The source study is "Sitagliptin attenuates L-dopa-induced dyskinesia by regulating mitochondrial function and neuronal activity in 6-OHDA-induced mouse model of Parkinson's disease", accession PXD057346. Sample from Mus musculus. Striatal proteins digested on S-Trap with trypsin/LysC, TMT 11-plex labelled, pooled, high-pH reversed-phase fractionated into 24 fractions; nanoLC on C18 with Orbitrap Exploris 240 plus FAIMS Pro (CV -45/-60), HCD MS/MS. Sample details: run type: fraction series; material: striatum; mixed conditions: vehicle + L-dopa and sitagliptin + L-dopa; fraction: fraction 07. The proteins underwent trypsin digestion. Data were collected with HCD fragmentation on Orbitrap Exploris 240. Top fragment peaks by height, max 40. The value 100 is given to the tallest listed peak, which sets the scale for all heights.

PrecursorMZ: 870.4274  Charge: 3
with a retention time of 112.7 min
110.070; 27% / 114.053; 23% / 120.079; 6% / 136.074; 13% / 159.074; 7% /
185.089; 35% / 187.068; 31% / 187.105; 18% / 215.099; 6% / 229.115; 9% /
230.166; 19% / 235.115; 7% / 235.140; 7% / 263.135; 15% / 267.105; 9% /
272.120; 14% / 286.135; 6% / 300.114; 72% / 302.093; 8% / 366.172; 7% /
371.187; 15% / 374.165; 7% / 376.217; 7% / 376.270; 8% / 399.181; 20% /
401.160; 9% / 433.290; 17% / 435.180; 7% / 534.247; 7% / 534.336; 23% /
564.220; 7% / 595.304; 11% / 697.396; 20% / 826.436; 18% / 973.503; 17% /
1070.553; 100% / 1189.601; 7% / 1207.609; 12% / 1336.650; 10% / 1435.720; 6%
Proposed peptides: {"[Acetyl]-AADVEGDVYVLVEHPFEYTGK[TMT6plex]": 0.99}
Modifications: acetylation on the N-terminus and a TMT 6/10/11-plex tag on K21 | Chemical formula: C117[13C]4H178N25[15N]O38 | Cleavages seen: 14 of 20 | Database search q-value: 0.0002 | Species: Mus musculus | Neutral mass: 2608.260 Da | Order not shown by the fragments: E5-L11
Explained peaks: {"110.070": "immonium H", "114.053": "b1", "120.079": "immonium F", "136.074": "immonium Y", "159.074": "TG internal", "185.089": "b2", "187.068": "AD internal", "187.105": "DV-CO internal", "215.099": "DV internal", "229.115": "VE internal", "230.166": "cleaved tag", "235.115": "HP internal", "235.140": "VY-CO internal", "263.135": "VY internal", "267.105": "EH internal", "272.120": "a3", "286.135": "ADV internal", "300.114": "b3", "302.093": "EGD internal", "366.172": "VEH internal", "371.187": "a4", "374.165": "PFE internal", "376.217": "YVL internal", "376.270": "y1", "399.181": "b4", "401.160": "DVEG internal", "433.290": "y2", "435.180": "GDVY internal", "534.336": "y3", "595.304": "y8-H2O++", "697.396": "y4", "826.436": "y5", "973.503": "y6", "1070.553": "y7", "1189.601": "y8-H2O", "1207.609": "y8", "1336.650": "y9", "1435.720": "y10"}